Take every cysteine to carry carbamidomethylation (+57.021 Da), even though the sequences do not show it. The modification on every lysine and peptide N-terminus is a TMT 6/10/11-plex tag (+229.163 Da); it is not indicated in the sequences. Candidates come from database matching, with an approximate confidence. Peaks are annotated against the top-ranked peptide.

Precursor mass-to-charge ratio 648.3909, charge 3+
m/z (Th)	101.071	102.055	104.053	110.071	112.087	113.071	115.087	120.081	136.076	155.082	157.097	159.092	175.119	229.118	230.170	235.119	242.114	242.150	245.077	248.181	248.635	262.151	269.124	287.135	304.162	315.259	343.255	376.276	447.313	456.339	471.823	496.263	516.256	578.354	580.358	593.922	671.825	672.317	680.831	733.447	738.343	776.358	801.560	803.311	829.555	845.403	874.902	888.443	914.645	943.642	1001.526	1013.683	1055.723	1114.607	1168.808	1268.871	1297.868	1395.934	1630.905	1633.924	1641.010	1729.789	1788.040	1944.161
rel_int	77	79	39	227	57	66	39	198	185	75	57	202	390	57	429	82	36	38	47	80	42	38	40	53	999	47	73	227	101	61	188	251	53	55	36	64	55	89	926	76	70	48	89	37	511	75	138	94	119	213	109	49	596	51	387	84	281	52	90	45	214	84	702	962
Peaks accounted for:
101.071 imm Q
102.055 imm E
112.087 imm R-17
175.119 y1
230.170 intact tag
287.135 y2-17
304.162 y2
315.259 a1
343.255 b1
471.823 b4^2+
801.560 a3
829.555 b3
888.443 y7
1001.526 y8
1055.723 b5
1114.607 y9
1168.808 b6
1395.934 b8
Proposed peptide: LKEILLQVEDER
Reliability: 99%
PTMs: only the fixed ones | Formula: C81[13C]8H153N19[15N]2O26 | Theoretical neutral mass: 1942.1505 Da | Precursor mass error: +0.2 ppm | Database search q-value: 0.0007 | Organism: Homo sapiens | Observed mass: 1942.151 Da | Order not fixed by the main ion series: K2-E3, Q7-V8, E9-D10

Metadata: The origin of the sample is Homo sapiens. The proteins underwent trypsin digestion. For these measurements the instrument was Q Exactive HF-X. The software merged each recognised isotope cluster into one peak at charge 1.